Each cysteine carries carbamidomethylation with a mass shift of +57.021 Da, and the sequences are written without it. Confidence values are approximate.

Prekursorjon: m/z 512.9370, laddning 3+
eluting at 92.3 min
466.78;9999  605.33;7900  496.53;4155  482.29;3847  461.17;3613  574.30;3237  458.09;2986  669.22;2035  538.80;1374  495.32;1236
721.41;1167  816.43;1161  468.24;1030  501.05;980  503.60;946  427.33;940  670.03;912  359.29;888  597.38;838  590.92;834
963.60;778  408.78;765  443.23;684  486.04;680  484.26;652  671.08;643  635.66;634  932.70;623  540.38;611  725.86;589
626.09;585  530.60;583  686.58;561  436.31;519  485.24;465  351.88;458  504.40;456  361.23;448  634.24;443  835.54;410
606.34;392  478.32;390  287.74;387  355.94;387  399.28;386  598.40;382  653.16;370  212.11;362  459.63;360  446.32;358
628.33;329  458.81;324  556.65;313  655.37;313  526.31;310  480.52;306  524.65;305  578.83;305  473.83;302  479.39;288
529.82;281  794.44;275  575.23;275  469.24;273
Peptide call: RSTIFPNFIGHTF
Assignment confidence: 99%
Not ruled out: none in contention
Mass error: +0.4 ppm
Taxon: Staphylococcus aureus
Neutral mass: 1535.789 Da
Specificity: one end was not made by the enzyme
Residues the ladder does not order: R1-I4, G10-F13
Marked peaks: 361.23 (y6(2+)), 408.78 (b7(2+)), 443.23 (y4-H2O), 461.17 (y4), 466.78 (y8(2+)), 482.29 (b8(2+)), 538.80 (b9(2+)), 540.38 (y9(2+)), 574.30 (y5), 575.23 (y5 isotope), 605.33 (b5), 606.34 (b5 isotope), 721.41 (y6), 816.43 (b7), 835.54 (y7), 963.60 (b8)

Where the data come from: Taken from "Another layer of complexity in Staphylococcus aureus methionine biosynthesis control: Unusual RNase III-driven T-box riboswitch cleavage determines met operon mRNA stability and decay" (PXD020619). Sample organism: Staphylococcus aureus subsp. aureus str. Newman. Conditions of this sample: strain: Newman; material: cells; medium: chemically defined medium without methionine; treatment: methionine addition after methionine deprivation; dose: 10 mM methionine; time: 60 min after methionine addition; method: Orbitrap Elite, label-free. Peptides were produced with trypsin as the protease. The technique used to fragment the peptides was CID. Fragment masses are of low resolution, good to about 0.5 m/z.